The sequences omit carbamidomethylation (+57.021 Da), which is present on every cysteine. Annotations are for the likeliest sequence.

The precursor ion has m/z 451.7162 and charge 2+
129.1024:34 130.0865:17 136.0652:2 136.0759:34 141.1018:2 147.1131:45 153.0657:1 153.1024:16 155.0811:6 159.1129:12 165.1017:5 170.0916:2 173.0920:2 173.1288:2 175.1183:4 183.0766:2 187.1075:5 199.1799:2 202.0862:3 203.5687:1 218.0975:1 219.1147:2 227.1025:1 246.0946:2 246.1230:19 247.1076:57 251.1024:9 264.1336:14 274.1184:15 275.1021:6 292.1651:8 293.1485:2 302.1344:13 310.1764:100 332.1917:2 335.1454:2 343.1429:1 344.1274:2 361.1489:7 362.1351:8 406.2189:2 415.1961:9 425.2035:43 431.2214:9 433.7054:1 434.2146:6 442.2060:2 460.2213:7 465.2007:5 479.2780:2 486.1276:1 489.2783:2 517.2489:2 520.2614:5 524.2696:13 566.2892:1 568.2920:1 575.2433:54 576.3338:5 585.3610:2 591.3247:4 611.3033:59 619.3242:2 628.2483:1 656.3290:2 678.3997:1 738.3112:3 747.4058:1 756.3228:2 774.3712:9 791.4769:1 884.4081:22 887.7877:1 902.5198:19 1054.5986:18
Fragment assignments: 147.1131 -> y(1) +K, 310.1764 -> y(2) +Y, 425.2035 -> y(3) +D, 524.2696 -> y(4) +V, 611.3033 -> y(5) +S, 774.3712 -> y(6) +Y, 756.3228 -> b(6), 129.1024 -> y(1)-H2O, 130.0865 -> y(1)-NH3, 292.1651 -> y(2)-H2O, 293.1485 -> y(2)-NH3, 274.1184 -> b(2)-H2O, 275.1021 -> b(2)-NH3, 361.1489 -> b(3)-H2O, 362.1351 -> b(3)-NH3, 460.2213 -> b(4)-H2O, 575.2433 -> b(5)-H2O, 738.3112 -> b(6)-H2O, 264.1336 -> a(2), 159.1129 -> int SV-CO, 187.1075 -> int SV, 251.1024 -> int YS, 302.1344 -> int SVD, 465.2007 -> int YSVD, 136.0759 -> imm Y
Peptide call: QYSVDYK, very high
Modifications: none | Bond coverage: 6 of 6 | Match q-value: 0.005 | Observed mass: 901.418 Da

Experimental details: Species in the dataset: Spodoptera frugiperda and Trichoplusia ni. Enzymatic digestion was performed using trypsin. Fragment m/z values are singly charged equivalents where a charge could be assigned, and as recorded otherwise.